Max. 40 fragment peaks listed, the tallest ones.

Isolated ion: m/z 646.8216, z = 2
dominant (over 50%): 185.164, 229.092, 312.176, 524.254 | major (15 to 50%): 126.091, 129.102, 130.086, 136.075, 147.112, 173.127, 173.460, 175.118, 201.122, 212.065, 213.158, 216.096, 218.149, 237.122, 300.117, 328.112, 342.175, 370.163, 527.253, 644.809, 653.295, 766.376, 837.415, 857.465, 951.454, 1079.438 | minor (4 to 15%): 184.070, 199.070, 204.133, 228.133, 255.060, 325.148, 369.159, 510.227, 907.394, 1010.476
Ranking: {"NNLNALEPDHR": 0.99}
Mods: none
Formula: C53H85N19O19
Intensity explained: 45%
Neutral mass: 1291.629 Da
Cleavage: one end was not made by the enzyme
What each peak is: b2 229.09 | y2 312.18 | y4 524.25 | y8 951.45 | b3 342.18 | y7 837.42 | y5 653.30 | y6 766.38 | y1 175.12 | b2-NH3 212.07 | b5 527.25 | b3-NH3 325.15 | internal NL 228.13 | b5-NH3 510.23

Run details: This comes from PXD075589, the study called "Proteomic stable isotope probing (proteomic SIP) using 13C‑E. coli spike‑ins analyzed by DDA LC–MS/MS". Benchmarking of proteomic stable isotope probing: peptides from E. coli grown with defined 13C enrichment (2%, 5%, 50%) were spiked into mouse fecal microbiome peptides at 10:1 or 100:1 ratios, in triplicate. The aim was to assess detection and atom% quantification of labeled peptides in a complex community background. Conditions of this sample: organism: mouse gut microbiome with Escherichia coli spike-in; material: feces peptides spiked with E. coli peptides; treatment: 13C-labeled E. coli peptide spike-in; dose: 50 atom% 13C. Cleaved with trypsin. Tandem mass spectra were obtained on Orbitrap Fusion by means of HCD fragmentation.